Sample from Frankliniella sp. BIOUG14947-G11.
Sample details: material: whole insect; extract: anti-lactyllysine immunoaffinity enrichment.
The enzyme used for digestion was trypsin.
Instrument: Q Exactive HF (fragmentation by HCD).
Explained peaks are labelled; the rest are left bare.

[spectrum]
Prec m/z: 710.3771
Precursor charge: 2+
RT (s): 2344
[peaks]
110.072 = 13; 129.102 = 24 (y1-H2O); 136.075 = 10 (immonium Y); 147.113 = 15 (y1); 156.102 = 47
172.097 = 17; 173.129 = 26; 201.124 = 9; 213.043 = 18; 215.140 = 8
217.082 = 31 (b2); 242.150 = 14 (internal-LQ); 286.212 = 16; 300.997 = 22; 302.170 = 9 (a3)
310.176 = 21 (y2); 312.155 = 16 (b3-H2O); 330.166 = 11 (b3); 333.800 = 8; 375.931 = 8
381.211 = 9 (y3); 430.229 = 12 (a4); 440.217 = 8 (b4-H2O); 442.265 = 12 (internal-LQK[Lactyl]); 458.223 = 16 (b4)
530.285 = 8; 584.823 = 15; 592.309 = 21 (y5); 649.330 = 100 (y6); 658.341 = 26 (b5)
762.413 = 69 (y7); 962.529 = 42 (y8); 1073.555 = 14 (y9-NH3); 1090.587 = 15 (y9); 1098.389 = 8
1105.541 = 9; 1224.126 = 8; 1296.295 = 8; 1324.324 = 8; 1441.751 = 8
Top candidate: TDLQK[Lactyl]LGPNAYK
Certainty: high, 90%
Theoretical neutral mass: 1418.7405 Da
Error: -0.6 ppm
Intensity explained: 65%
Cleavages seen: 9 of 11
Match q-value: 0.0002
Protein match: Apolipophorins (LOC113210405, A0A9C6UD72)